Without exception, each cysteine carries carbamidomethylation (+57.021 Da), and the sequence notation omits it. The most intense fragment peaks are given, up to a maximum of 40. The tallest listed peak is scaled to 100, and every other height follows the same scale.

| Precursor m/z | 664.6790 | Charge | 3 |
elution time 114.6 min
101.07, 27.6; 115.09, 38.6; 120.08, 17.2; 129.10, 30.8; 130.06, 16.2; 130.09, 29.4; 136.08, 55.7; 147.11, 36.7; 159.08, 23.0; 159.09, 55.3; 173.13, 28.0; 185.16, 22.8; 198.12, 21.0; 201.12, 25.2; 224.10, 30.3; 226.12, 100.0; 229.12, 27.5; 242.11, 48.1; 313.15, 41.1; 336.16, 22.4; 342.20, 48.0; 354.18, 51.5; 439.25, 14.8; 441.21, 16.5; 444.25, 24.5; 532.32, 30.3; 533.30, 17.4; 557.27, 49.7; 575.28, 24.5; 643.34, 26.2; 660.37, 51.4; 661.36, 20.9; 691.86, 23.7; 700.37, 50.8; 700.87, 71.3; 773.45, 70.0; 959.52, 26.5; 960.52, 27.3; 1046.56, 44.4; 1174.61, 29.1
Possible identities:
1) GTTAYVPQQSWIQNGTIK 99%
Modifications: none | Chemical formula: C89H138N24O28 | Theoretical neutral mass: 1991.0112 Da | Bonds covered: 9 of 17 | Measured neutral mass: 1991.015 Da
Fragment annotation:
y1	147.11
y5	532.32
y6	660.37
y7	773.45
y8	959.52
y9	1046.56
y10	1174.61
y12²⁺	700.37
b2	159.08
y1-H2O	129.10
y1-NH3	130.09
y4-NH3²⁺	201.12
y6-NH3	643.34
y12-NH3²⁺	691.86
b3-H2O	242.11
b4-H2O	313.15
b6-H2O	575.28
int PQ-CO	198.12
int PQ	226.12
int TAY	336.16
int PQQ	354.18
int PQQS	441.21
Q immonium	101.07
Y immonium	136.08
W immonium	159.09
y12²⁺ M+1	700.87
y8 M+1	960.52

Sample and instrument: Species of origin: Homo sapiens. Recorded for this sample: method: Q Exactive, LC-MS/MS. Digested with trypsin. Which fragmentation method? HCD.